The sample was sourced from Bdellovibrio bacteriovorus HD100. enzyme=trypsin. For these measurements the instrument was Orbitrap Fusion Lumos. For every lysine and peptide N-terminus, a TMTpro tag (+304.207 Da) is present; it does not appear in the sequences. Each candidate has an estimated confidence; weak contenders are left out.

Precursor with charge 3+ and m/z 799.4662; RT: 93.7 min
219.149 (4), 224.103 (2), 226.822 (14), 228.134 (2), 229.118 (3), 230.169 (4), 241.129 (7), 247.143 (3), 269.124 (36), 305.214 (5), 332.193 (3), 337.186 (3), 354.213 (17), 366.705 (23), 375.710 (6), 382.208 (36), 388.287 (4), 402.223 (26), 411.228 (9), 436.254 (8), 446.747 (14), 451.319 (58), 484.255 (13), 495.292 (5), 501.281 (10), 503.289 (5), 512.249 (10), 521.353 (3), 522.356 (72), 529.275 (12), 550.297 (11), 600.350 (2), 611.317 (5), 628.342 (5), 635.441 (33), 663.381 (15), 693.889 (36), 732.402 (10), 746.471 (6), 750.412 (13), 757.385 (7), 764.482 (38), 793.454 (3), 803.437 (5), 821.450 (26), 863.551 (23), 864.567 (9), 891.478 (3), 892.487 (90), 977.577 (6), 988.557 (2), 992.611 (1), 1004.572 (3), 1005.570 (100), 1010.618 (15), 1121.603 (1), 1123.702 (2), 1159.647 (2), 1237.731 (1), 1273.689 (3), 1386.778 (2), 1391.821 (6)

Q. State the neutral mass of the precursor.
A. 2395.377 Da, calculated as (m/z − 1.00728) × 3.

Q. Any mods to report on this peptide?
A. The answer is no.

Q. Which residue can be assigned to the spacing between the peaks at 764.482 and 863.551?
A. Measured gap 99.069 versus residue mass 99.068: a match to valine (V).

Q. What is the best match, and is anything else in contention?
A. MNLSAALPGNLFVELAK [99%]

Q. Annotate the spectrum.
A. 219.149: int(FV-CO), 228.134: int(NL), 229.118: int(VE), 247.143: int(FV), 269.124: int(PGN), 305.214: cleaved tag, 382.208: int(LPGN), 436.254: b1, 451.319: y1, 522.356: y2, 529.275: int(PGNLF), 550.297: b2, 628.342: int(PGNLFV), 635.441: y3, 663.381: b3, 732.402: b4-H2O, 746.471: y4-H2O, 750.412: b4, 764.482: y4, 793.454: a5, 803.437: b5-H2O, 821.450: b5, 863.551: y5, 892.487: b6, 977.577: a7, 992.611: y6-H2O, 1005.570: b7, 1010.618: y6, 1123.702: y7, 1159.647: b9, 1273.689: b10, 1386.778: b11, 1391.821: y10

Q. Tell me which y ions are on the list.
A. y1, y2, y3, y4, y5, y6, y7 and y10.

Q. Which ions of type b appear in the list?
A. b1, b2, b3, b4, b5, b6, b7, b9, b10 and b11.

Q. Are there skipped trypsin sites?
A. No missed cleavages.